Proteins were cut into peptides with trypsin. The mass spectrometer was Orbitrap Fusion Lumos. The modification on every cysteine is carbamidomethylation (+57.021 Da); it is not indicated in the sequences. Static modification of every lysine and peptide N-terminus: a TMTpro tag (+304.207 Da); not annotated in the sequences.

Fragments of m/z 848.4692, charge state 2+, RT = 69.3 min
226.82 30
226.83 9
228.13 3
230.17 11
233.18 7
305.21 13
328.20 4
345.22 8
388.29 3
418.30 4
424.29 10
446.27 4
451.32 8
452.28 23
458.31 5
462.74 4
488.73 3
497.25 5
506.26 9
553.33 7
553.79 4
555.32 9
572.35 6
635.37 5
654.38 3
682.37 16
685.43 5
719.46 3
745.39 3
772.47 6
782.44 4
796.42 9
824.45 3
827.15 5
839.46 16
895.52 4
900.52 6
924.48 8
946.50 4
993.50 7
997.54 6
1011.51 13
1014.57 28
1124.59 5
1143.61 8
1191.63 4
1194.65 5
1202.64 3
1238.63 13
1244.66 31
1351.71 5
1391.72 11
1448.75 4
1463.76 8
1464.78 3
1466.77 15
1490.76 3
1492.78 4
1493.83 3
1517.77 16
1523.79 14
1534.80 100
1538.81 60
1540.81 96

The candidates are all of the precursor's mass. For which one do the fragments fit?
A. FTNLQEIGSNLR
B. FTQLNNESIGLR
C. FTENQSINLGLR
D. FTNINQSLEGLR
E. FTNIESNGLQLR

C = FTENQSINLGLR. b and y ions matched: 4 for A, 8 for B, 18 for C, 6 for D and 4 for E.

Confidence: near certain
Identified fragments: 305.21 = intact tag, 328.20 = y3-NH3, 345.22 = y3, 424.29 = a1, 452.28 = b1, 458.31 = y4, 553.33 = b2, 555.32 = y5-NH3, 572.35 = y5, 654.38 = a3, 682.37 = b3, 685.43 = y6, 772.47 = y7, 796.42 = b4, 839.46 = prec-H2O++, 900.52 = y8, 924.48 = b5, 993.50 = b6-H2O, 997.54 = y9-NH3, 1011.51 = b6, 1014.57 = y9, 1124.59 = b7, 1143.61 = y10, 1238.63 = b8, 1244.66 = y11, 1351.71 = b9, 1391.72 = b10-NH3
Looks chimeric with: TQTFIPGKDAALEDSIAR, 3+, precursor 847.81. Ions: 446.27 = y4, 635.37 = b3, 782.44 = b4, 895.52 = b5